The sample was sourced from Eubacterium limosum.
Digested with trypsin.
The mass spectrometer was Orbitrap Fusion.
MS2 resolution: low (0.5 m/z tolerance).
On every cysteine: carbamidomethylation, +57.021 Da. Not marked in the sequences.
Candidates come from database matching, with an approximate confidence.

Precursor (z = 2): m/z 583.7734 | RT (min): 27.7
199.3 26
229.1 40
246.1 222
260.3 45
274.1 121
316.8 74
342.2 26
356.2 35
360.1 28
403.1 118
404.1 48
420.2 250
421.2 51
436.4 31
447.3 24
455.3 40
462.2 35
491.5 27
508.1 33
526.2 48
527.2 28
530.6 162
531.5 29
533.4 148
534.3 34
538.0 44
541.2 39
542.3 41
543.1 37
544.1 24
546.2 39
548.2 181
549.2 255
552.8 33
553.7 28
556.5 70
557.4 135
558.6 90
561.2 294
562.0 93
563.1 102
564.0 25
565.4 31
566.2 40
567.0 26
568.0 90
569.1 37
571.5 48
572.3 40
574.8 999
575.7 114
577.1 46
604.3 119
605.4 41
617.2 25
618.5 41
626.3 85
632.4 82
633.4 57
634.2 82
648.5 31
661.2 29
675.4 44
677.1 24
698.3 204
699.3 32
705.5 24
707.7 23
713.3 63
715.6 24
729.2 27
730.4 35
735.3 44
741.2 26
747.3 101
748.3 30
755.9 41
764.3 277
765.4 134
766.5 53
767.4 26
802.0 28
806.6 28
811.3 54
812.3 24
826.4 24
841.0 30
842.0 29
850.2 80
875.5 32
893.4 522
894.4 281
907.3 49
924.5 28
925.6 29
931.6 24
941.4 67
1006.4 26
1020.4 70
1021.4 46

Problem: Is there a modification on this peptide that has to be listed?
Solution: No modification to report.

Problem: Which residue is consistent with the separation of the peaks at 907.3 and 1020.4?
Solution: The spacing comes out at 113.1. That corresponds to leucine or isoleucine (L/I), residue mass 113.1.

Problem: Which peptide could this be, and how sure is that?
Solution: CLECALCIK
Assignment confidence: near certain
Other contenders: none close

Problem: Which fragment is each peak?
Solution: 260.3 -> y2, 420.2 -> y3, 533.4 -> y4, 604.3 -> y5, 764.3 -> y6, 893.4 -> y7, 1006.4 -> y8, 274.1 -> b2, 403.1 -> b3, 563.1 -> b4, 634.2 -> b5, 747.3 -> b6, 907.3 -> b7, 1020.4 -> b8, 729.2 -> b6-H2O, 246.1 -> a2, 574.8 -> prec-H2O++, 421.2 -> y3 13C, 534.3 -> y4 13C, 564.0 -> b4 13C, 605.4 -> y5 13C, 748.3 -> b6 13C, 765.4 -> y6 13C, 894.4 -> y7 13C, 1021.4 -> b8 13C

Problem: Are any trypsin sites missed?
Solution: The peptide contains none.

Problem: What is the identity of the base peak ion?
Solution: The peak at m/z 574.8 comes from prec-H2O++, that is, the whole peptide after loss of water.

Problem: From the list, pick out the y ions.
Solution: y2, y3, y4, y5, y6, y7 and y8.